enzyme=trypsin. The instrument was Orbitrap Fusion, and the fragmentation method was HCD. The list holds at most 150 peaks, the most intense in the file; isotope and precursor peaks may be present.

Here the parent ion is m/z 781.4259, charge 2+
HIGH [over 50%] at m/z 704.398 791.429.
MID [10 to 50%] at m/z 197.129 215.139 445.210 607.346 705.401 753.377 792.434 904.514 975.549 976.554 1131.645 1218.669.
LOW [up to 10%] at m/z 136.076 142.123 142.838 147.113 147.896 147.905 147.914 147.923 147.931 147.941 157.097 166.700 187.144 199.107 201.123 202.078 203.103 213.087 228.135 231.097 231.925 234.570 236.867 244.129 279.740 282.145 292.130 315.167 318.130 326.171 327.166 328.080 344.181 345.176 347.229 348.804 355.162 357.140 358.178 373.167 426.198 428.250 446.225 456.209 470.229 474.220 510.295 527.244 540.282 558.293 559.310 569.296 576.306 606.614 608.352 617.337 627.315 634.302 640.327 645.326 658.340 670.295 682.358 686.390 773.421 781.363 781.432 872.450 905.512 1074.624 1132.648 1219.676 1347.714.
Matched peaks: y1 +K 147.113, y3 +SL 347.229, y4 +Y 510.295, y5 +P 607.346, y6 +P 704.398, y7 +S 791.429, y8 +I 904.514, y9 +A 975.549, y10 +V 1074.624, y11 +G 1131.645, y12 +S 1218.669, y13 +E 1347.714, b2 +IT 215.139, b3 +E 344.181, b7 658.340, y6-H2O 686.390, y7-H2O 773.421, b2-H2O 197.129, b3-H2O 326.171, b5-H2O 470.229, b6-H2O 569.296, b7-H2O 640.327, a2 187.144, prec(2+) 781.432, int GV 157.097, int IS 201.123, int TE-CO 203.103, int TE-H2O 213.087, int GVA 228.135, int TE 231.097, int SGV 244.129, int SPP 282.145, int SGVA 315.167, int TES 318.130, int PPY 358.178, int SPPY 445.210, int PPYSL 558.293, Y immonium 136.076, y5 iso1 608.352, y6 iso1 705.401, y7 iso1 792.434, y8 iso1 905.512, y9 iso1 976.554, y11 iso1 1132.648, y12 iso1 1219.676
Candidates: {"ITESGVAISPPYSLK": 0.99}
Modifications: none
Formula: C71H116N16O23
Share of listed intensity explained: 76%
Bonds covered: 12 of 14
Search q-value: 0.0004
Organism: Beta vulgaris
Measured neutral mass: 1560.837 Da
Stretches of unproven order: I1-T2, S13-L14